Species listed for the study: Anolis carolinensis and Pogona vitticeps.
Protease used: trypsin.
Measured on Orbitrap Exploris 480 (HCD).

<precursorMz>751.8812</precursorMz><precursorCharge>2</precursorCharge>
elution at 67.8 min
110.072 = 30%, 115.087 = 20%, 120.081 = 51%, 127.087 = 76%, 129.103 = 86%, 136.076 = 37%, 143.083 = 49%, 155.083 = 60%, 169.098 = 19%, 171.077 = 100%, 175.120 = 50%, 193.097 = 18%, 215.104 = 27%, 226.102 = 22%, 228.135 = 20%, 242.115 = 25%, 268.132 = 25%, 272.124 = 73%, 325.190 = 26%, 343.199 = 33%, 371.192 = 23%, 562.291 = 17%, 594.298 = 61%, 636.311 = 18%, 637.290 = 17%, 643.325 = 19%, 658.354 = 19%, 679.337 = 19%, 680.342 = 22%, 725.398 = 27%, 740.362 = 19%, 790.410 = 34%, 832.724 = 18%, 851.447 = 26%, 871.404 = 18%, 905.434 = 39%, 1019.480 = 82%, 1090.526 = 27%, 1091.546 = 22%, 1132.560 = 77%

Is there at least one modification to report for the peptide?
No, nothing to report.

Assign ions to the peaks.
imm(H) = 110.072; imm(F) = 120.081; y1 = 175.120; b2 = 215.104; b3 = 272.124; a4 = 343.199; b4 = 371.192; y11-NH3++ = 636.311; y5 = 643.325; y6 = 790.410; y7 = 905.434; y8 = 1019.480; y9 = 1132.560

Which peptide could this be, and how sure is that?
VDGVINDFMTVHR - firm